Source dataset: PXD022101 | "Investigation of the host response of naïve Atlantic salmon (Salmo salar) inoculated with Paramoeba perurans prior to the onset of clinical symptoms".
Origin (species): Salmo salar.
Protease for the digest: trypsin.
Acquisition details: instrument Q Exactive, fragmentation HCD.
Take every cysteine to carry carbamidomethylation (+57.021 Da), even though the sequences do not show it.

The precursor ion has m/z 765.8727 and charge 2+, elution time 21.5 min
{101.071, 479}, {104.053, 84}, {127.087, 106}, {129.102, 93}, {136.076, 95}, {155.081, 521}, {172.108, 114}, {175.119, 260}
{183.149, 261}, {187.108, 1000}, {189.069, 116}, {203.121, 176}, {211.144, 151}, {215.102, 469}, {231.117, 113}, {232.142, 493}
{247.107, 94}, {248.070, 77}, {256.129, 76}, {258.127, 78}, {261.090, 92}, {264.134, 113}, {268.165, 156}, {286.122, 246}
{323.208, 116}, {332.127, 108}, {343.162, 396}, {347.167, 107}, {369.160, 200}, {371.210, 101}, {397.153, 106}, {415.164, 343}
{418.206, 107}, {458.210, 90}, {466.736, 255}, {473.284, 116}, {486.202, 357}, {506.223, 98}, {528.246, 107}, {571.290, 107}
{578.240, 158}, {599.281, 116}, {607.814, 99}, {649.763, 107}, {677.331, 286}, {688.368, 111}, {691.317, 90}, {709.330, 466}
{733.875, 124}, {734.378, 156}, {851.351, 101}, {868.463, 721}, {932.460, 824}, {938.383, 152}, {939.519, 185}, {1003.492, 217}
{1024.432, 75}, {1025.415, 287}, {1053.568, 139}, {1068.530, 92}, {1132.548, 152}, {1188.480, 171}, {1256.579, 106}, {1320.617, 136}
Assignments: y1 +R 175.119 | y4 +AQV 473.284 | y6 +SQ 688.368 | y7(2+) +M[Oxidation] 418.206 | y8 +P 932.460 | y8(2+) 466.736 | y9 +A 1003.492 | y10 +E 1132.548 | y12 +GM 1320.617 | y13(2+) +P 709.330 | b2 +IP 211.144 | b3 +G 268.165 | b5 +ME 528.246 | b6 +A 599.281 | y8-64 868.463 | y13-64(2+) 677.331 | a2 183.149 | a6 571.290 | p-64(2+) 733.875 | internal-PGM 286.122 | internal-MEA 332.127 | internal-PGME 415.164 | internal-PGMEA 486.202 | Q immonium 101.071 | M immonium 104.053 | p-64(2+) isotope 734.378
Candidate: IPGMEAPM[Oxidation]SQAQVR [very strong, 99%]
Modifications: oxidation on M8 | Chemical formula: C63H107N19O21S2 | Calculated monoisotopic mass: 1529.7330 Da | Precursor error: -1.4 ppm | Intensity explained: 49% | Bonds covered: 10 of 13 | Source protein: Coagulation factor VIIi (f7i, A0ABM3D8P3) | Residues: 174-187 | Organism: Salmo salar | Observed mass: 1529.731 Da